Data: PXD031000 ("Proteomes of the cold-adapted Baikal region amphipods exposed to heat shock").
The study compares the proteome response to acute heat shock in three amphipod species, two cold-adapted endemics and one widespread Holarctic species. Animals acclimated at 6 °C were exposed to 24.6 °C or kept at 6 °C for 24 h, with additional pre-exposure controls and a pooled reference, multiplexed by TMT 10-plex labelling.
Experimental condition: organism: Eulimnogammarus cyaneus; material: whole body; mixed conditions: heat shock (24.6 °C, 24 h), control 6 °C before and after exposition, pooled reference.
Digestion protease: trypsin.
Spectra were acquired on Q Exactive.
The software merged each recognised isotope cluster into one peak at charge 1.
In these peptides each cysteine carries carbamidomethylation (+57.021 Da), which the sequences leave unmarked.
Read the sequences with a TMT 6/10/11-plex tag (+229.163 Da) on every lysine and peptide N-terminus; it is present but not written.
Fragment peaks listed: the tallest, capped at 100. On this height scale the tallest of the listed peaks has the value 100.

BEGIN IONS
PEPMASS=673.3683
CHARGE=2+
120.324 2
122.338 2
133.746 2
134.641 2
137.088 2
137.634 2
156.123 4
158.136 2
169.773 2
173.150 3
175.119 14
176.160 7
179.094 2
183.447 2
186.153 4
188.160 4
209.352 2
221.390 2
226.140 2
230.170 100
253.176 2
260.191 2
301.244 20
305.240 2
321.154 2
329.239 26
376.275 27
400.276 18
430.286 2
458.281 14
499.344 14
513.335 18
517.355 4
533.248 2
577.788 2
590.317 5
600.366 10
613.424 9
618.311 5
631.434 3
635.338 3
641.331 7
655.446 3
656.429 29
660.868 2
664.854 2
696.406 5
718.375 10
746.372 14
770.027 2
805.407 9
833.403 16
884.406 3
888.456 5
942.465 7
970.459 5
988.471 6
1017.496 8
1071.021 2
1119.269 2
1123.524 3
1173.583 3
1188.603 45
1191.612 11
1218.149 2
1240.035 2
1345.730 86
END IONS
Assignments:
230.170 whole tag
301.244 a1
329.239 b1
376.275 y1
430.286 a2
458.281 b2
513.335 y2
590.317 a3
600.366 y3
618.311 b3
664.854 precursor-NH3(2+)
718.375 a4
746.372 b4
805.407 a5
833.403 b5
888.456 y5
942.465 a6
970.459 b6
1017.496 y6
1345.730 precursor
Sequence: VECQSHK
Estimated confidence: 0.95
PTMs: only the fixed ones
Formula: C51[13C]8H98N14[15N]2O17S
Precursor error: -0.4 ppm
Matched intensity: 61%
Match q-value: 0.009
Precursor neutral mass: 1344.722 Da
Residues the ladder does not order: none